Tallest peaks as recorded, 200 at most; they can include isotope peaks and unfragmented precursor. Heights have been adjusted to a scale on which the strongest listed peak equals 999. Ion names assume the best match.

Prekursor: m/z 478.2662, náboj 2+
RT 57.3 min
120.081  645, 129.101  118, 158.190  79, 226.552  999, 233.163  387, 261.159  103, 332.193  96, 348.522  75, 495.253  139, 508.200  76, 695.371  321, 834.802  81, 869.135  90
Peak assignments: 332.193: y_3 +NAK | 495.253: y_4 +Y | 695.371: y_6 +SL | 261.159: b_2 +LF | 129.101: y_1-18 | 233.163: a_2 | 120.081: immonium F
Peptide matches:
1. LFSLYNAK - 90%
Modified residues: none
Share of listed intensity explained: 56%
Bonds covered: 3 of 7
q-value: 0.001

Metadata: The sample analysed here came from Fervidobacterium changbaicum. Experimental condition: strain: CBS-1; genome: CP026721. Proteins were subjected to digestion with trypsin. Run on Orbitrap Exploris 480.